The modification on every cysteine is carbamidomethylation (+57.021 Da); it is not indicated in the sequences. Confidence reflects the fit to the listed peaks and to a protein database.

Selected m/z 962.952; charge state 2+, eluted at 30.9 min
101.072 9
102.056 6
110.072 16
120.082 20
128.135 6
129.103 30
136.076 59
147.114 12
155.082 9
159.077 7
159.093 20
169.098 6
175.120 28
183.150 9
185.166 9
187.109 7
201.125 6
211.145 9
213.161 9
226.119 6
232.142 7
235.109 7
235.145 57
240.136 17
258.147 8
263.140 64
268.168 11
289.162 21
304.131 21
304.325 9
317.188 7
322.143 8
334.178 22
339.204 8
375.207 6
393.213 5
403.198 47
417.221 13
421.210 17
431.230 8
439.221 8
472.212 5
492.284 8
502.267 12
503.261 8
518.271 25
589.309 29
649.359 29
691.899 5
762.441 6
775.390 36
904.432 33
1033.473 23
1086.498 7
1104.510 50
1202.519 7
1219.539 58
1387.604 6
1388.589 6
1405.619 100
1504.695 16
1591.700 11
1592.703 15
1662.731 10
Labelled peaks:
  1405.619 y12
  263.140 b2
  136.076 imm Y
  1219.539 y11
  235.145 a2
  1104.510 y10
  403.198 b4-18
  775.390 y7
  904.432 y8
  589.309 y6
  175.120 y1
  518.271 y5
  1033.473 y9
  334.178 b3
  289.162 y3
  304.131 int(YAS-18)
  159.093 imm W
  421.210 b4
  240.136 int(ASV-18)
  1504.695 y13
  417.221 y4
  502.267 b5-18
  101.072 imm Q
  322.143 int(YAS)
  503.261 b5-18 iso1
  258.147 int(ASV)
  232.142 y2
  159.077 int(AS)
  235.109 int(YA)
  1086.498 y10-18
  187.109 int(SV)
  1202.519 y11-17
  1387.604 y12-18
  102.056 imm E
  169.098 int(SV-18)
  1388.589 y12-17
  393.213 a4
Proposed peptide: VYASVWDAEEWATQGGR
Match confidence: 99%
Competing matches: none
Chemical formula: C86H121N23O28 | Monoisotopic mass: 1923.8751 Da | Cleavages seen: 15 of 16 | Neutral mass: 1923.889 Da | Order not fixed by the main ion series: V1-Y2

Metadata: Organism: Zea mays. The sample: strain: Qingnong-11; material: young leaves; time: four-leaf stage; setting: greenhouse, 25 °C; extract: anti-malonyllysine antibody enrichment of tryptic peptides. Digested with trypsin. Instrument: Q Exactive Plus, HCD.